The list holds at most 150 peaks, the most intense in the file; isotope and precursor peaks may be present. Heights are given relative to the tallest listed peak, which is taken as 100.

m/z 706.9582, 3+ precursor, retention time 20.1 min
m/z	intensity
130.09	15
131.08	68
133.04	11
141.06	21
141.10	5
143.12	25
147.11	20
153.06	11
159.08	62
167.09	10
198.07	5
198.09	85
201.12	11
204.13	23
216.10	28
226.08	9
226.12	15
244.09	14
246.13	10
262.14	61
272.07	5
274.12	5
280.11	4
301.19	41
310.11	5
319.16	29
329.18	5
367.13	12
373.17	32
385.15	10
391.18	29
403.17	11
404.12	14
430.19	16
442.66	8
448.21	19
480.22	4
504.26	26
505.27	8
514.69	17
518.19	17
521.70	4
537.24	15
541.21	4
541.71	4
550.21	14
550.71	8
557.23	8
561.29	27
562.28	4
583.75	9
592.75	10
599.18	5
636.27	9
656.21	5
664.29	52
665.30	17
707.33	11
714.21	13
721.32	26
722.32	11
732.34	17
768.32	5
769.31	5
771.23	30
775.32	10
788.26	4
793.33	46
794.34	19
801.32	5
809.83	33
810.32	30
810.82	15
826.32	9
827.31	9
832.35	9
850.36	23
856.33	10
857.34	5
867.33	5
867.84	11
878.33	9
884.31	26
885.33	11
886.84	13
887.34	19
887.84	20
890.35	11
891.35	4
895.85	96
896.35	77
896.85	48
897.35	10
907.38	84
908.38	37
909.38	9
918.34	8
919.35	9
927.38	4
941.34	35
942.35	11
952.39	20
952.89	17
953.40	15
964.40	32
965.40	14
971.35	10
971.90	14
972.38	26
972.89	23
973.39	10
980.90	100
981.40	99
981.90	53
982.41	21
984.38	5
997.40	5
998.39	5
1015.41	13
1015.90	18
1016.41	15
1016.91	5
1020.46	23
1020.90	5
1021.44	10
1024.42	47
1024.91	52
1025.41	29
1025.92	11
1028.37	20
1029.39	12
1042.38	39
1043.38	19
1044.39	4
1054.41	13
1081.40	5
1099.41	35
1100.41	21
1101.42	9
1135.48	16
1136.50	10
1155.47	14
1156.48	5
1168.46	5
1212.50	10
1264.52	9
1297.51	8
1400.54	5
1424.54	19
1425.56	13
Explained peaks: 147.11 is y1, 262.14 is y2, 391.18 is y3, 504.26 is y4, 664.29 is y5, 793.33 is y6, 907.38 is y7, 1020.46 is y8, 1135.48 is y9, 1264.52 is y10, 809.83 is y12++, 867.33 is y13++, 895.85 is y14++, 952.39 is y15++, 980.90 is y16++, 1024.42 is y17++, 159.08 is b2, 216.10 is b3, 329.18 is b4, 984.38 is b9, 1099.41 is b10, 550.21 is b10++, 1212.50 is b11, 130.09 is y1-NH3, 373.17 is y3-H2O, 775.32 is y6-H2O, 890.35 is y7-NH3, 801.32 is y12-NH3++, 886.84 is y14-H2O++, 887.34 is y14-NH3++, 971.90 is y16-H2O++, 972.38 is y16-NH3++, 1015.41 is y17-H2O++, 1015.90 is y17-NH3++, 141.06 is b2-H2O, 198.09 is b3-H2O, 1081.40 is b10-H2O, 541.21 is b10-H2O++, 856.33 is b15-NH3++, 131.08 is a2, 301.19 is a4, 226.08 is internal NE-H2O, 244.09 is internal NE, 246.13 is internal C[+57.0215]L-CO, 274.12 is internal C[+57.0215]L, 310.11 is internal DH[+57.0215], 367.13 is internal GDH[+57.0215], 385.15 is internal EC[+57.0215]L-H2O, 403.17 is internal EC[+57.0215]L, 404.12 is internal NEC[+57.0215], 480.22 is internal LGDH[+57.0215], 518.19 is internal C[+57.0215]EDI, 599.18 is internal DH[+57.0215]C[+57.0215]E, 133.04 is immonium C(cam), 505.27 is y4 isotope, 541.71 is b10-H2O++ isotope, 550.71 is b10++ isotope, 665.30 is y5 isotope, 794.34 is y6 isotope, 810.32 is y12++ isotope, 810.82 is y12++ 2nd isotope, 887.84 is y14-NH3++ isotope, 891.35 is y7-NH3 isotope, 896.35 is y14++ isotope, 896.85 is y14++ 2nd isotope, 897.35 is y14++ 3rd isotope, 908.38 is y7 isotope, 909.38 is y7 2nd isotope, 952.89 is y15++ isotope, 953.40 is y15++ 2nd isotope, 981.40 is y16++ isotope, 981.90 is y16++ 2nd isotope, 982.41 is y16++ 3rd isotope, 1016.41 is y17-NH3++ isotope, 1016.91 is y17-NH3++ 2nd isotope, 1024.91 is y17++ isotope, 1025.41 is y17++ 2nd isotope, 1100.41 is b10 isotope, 1101.42 is b10 2nd isotope
Plausible peptides:
  ASGLGDH[+57.0215]C[+57.0215]EDINEC[+57.0215]LEDK 0.85
Calculated mass: 2117.8630 Da
Precursor error: -4.8 ppm
Intensity explained: 69%
Protein match: Latent-transforming growth factor beta-binding protein 1 (LTBP1, Q14766)
Organism: Homo sapiens
Neutral mass: 2117.853 Da

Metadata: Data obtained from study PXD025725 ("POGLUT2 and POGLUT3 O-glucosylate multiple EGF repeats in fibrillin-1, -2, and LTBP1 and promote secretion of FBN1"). This one is from Homo sapiens. Recorded for this sample: strain: HEK293T; material: recombinant protein purified from conditioned medium; genotype: wild type; protein: LTBP1. Proteins were digested with trypsin. Instrument: Q Exactive; fragmentation: HCD.